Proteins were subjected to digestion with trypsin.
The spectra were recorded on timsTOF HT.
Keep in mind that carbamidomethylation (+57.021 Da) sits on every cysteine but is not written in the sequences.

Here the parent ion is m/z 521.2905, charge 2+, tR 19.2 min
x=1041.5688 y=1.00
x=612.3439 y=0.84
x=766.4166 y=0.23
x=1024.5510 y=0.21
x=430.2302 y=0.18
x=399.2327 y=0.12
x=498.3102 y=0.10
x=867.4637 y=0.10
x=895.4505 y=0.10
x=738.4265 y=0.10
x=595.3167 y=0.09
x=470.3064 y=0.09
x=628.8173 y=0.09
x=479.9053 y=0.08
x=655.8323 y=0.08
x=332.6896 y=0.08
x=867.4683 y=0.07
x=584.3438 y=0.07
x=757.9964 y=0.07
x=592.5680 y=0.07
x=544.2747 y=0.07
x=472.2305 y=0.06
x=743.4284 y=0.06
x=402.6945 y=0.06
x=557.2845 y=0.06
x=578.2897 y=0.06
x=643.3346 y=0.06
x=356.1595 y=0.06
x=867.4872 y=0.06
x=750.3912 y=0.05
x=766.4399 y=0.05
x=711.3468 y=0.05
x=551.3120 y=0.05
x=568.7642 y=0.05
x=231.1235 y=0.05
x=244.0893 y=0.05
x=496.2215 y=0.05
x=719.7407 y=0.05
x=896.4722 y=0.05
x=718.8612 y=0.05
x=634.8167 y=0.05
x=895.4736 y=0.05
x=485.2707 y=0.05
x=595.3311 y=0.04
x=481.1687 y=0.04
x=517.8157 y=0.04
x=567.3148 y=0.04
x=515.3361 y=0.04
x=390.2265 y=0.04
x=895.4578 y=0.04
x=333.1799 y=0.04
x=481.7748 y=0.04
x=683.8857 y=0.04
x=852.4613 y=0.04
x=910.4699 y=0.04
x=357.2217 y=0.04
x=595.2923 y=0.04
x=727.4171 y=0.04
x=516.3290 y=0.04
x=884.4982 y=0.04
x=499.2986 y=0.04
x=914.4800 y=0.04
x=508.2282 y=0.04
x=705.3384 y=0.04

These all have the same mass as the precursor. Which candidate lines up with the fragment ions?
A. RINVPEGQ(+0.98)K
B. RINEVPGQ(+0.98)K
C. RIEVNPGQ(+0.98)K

The answer is C.

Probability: 99%
What each peak is: 333.1799 is y3 +GQ(+0.98)K | 430.2302 is y4 +P | 544.2747 is y5 +N | 643.3346 is y6 +V | 399.2327 is b3 +RIE | 498.3102 is b4 +V | 612.3439 is b5 +N | 766.4166 is b7 +PG | 895.4578 is b8 +Q(+0.98) | 867.4637 is y8-H2O | 595.3167 is b5-NH3 | 470.3064 is a4 | 738.4265 is a7 | 1041.5688 is parent